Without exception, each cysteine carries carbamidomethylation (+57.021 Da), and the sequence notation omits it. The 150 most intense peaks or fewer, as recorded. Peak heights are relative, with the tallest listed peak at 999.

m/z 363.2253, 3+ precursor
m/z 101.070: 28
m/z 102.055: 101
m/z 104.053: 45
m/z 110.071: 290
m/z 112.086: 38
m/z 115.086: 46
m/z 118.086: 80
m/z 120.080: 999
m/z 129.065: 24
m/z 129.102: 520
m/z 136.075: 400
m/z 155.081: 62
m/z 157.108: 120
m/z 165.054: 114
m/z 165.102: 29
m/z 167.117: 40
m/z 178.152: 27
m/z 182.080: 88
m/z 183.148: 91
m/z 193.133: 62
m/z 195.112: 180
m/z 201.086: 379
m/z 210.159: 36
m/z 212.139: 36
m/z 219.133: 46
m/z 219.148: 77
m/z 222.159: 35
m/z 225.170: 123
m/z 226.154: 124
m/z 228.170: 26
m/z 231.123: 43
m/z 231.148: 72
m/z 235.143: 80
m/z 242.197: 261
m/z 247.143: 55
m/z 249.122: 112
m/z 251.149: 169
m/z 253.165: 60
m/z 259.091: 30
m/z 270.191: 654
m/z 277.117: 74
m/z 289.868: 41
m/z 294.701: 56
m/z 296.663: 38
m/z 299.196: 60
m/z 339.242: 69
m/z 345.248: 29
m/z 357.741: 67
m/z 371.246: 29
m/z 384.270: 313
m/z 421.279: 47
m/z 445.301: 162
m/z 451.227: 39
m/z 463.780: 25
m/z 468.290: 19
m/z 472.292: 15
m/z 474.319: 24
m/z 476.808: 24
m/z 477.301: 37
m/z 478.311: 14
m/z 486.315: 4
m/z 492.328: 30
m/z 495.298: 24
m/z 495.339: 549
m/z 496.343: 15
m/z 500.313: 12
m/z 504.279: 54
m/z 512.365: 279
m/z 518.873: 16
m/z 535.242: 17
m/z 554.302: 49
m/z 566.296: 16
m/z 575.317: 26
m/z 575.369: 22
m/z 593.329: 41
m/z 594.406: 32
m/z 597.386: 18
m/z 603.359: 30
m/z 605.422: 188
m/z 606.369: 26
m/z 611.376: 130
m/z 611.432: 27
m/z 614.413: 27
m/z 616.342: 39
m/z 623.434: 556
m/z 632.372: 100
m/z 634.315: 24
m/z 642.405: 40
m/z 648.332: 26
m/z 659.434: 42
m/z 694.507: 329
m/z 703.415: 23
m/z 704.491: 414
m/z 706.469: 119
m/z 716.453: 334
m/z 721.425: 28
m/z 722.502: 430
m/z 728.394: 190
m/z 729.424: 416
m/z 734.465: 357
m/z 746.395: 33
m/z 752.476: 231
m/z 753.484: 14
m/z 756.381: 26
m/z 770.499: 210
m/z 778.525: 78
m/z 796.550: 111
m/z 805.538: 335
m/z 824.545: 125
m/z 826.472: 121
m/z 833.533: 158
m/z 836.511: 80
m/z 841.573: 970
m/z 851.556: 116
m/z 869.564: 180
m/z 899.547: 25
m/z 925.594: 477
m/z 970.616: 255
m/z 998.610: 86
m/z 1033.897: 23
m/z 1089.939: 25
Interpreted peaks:
imm. E	102.055
imm. R-NH3	112.086
imm. F	120.080
y2-H2O+	201.086
a2+	242.197
b2-NH3+	253.165
b2+	270.191
b4-NH3+	478.311
b4+	495.339
b4+ isotope	496.343
int. KVFE	504.279
y5-H2O+	575.317
y5+	593.329
b5-H2O+	605.422
b5+	623.434
a6+	694.507
y6-H2O+	703.415
b6-H2O+	704.491
y6+	721.425
b6+	722.502
int. PKKVFE	729.424
a7+	841.573
b7-H2O+	851.556
b7+	869.564
a8+	970.616
b8+	998.610
Proposed peptide: RLPKKVFEA
Match confidence: confident, 99%
Runners-up: none found
Elemental formula: C51H86N14O12
Intensity explained: 46%
Cleavages seen: 7 of 8
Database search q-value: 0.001
Protein: Beta-secretase 1 (BACE1, P56817)
Order taken from the database: R1-L2

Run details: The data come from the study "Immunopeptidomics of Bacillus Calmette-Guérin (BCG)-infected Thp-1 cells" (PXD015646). Which protease was used? None; the peptides were measured undigested. Instrument | Orbitrap Fusion Lumos.